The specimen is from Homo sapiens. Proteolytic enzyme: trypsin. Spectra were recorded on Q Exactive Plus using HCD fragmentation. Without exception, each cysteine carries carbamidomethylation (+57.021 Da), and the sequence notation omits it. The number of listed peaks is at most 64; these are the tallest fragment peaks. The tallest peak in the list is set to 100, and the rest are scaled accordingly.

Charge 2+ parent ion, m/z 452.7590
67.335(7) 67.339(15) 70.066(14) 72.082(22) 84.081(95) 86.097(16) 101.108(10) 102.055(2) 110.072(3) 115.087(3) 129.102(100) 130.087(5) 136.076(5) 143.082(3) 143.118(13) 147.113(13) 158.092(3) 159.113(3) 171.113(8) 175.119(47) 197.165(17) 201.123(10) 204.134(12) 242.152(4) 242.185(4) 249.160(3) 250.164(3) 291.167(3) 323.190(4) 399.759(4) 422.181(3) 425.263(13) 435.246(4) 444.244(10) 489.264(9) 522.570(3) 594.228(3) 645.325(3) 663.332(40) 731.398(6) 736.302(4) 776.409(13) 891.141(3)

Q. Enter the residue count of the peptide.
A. It contains 9 residues.

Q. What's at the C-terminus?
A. The residue is lysine (K).

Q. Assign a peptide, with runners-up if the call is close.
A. KISSPTGSK
Match confidence: confident, 99%

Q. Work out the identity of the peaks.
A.
Imm-P	70.066
Imm-K-NH3	84.081
Imm-L/I	86.097
a1	101.108
y1-H2O	129.102
y1-NH3	130.087
y1	147.113
b2	242.185
y3	291.167
p-NH3++	444.244
y5	489.264
y7-H2O	645.325
y7	663.332
y8	776.409

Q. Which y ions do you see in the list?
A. y1, y3, y5, y7 and y8.